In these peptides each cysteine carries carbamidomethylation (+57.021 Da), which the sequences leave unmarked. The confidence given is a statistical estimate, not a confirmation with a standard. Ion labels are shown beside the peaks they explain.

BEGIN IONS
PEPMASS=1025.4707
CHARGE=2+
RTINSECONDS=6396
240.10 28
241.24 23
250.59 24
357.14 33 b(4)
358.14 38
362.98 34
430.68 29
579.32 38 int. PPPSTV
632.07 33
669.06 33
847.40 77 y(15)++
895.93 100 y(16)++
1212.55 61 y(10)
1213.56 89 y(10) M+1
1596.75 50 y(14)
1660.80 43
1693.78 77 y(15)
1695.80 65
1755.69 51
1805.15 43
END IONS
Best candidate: DSGPPPSTVSEAEFEEIMK, 60%
Precursor neutral mass: 2048.927 Da

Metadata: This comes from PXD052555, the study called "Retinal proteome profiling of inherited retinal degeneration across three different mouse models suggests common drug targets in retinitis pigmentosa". The sample comes from Mus musculus. Retinal proteomes of inherited retinal degeneration mouse models were compared with age- and sex-matched wild-type mice to find shared disease pathways and possible drug targets in retinitis pigmentosa. This set holds the rd10 cohort reared in darkness to postnatal day 28, then moved to cyclic light and sampled at postnatal day 38, with 6 rd10 and 6 wild-type retinas analysed by data-dependent acquisition. The proteins were cleaved with trypsin. Tandem mass spectra were obtained on Q Exactive by means of HCD fragmentation.